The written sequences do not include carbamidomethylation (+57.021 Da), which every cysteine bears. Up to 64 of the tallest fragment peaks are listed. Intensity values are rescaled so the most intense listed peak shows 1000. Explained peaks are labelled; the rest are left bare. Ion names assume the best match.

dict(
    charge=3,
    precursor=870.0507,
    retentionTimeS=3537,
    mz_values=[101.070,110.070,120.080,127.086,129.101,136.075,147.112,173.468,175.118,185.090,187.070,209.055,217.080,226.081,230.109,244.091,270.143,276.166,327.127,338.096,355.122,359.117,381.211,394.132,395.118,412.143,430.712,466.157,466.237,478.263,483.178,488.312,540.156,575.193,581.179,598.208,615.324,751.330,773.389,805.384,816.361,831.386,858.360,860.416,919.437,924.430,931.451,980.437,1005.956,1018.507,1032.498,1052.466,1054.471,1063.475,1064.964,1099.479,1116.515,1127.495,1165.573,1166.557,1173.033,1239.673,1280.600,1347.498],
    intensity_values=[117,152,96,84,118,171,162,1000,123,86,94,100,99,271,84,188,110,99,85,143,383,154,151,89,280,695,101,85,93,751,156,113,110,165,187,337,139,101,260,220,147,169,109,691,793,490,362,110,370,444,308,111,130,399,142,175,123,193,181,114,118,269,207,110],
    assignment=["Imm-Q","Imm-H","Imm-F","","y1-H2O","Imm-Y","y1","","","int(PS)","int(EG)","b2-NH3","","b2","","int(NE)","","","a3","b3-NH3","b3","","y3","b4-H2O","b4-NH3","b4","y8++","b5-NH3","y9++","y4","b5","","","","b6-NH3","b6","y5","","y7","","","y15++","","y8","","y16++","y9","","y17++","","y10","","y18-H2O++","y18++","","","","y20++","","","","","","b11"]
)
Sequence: (pyro)-QNEGADYWDRETQTASGTHPSFK
Posterior probability: 99%
PTMs: cyclisation to pyroglutamate on the N-terminus | Chemical formula: C112H158N32O41 | Mass error: +1.6 ppm | Cleavages seen: 16 of 22 | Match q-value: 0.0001 | Neutral mass: 2607.130 Da | Order not shown by the fragments: Q1-N2, D9-E11, T12-Q13, G17-T18, S21-F22
Probably mixed in: SENEDFVNSDDIVTR, charge 2, m/z 870.39; its peaks: 175.118 y1; 217.080 b2; 276.166 y2; 488.312 y4; 575.193 b5; 919.437 y8; 1018.507 y9; 1165.573 y10; 1280.600 y11

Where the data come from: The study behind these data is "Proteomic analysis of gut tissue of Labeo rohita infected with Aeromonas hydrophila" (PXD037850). The analysed material came from Labeo rohita. Digestion enzyme: trypsin. Recorded with HCD fragmentation (instrument: Orbitrap Fusion).